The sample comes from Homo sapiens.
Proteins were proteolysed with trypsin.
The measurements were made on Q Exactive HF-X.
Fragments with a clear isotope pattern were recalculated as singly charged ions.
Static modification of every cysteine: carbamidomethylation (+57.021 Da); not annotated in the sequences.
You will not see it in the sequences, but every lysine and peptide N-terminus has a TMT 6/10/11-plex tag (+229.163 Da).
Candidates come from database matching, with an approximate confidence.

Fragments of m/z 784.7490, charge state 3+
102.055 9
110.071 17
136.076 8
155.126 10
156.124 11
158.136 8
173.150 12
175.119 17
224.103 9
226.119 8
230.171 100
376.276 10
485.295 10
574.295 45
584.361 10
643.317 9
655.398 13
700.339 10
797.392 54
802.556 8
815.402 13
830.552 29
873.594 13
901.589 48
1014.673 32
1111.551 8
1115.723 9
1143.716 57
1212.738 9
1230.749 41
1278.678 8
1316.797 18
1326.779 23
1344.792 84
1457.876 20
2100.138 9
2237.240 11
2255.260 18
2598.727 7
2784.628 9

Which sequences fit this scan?
AKTAALESNLPGS(+79.97)PNTSR
Match probability: 0.98

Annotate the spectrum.
102.055 is immonium E, 175.119 is y1, 230.171 is whole tag, 574.295 is y5, 643.317 is y6-H3PO4, 700.339 is y7-H3PO4, 797.392 is y8-H3PO4, 802.556 is a4, 830.552 is b4, 873.594 is a5, 901.589 is b5, 1014.673 is b6, 1111.551 is y11-H3PO4, 1115.723 is a7, 1143.716 is b7, 1212.738 is b8-H2O, 1230.749 is b8, 1316.797 is a9, 1326.779 is b9-H2O, 1344.792 is b9, 1457.876 is b10

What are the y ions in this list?
y1 and y5.

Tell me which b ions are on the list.
b4, b5, b6, b7, b8, b9 and b10.

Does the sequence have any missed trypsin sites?
1 left uncut: after K2.

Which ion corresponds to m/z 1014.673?
That's b6 at m/z 1014.673, in other words the first 6 residues (AKTAAL), charge 1+.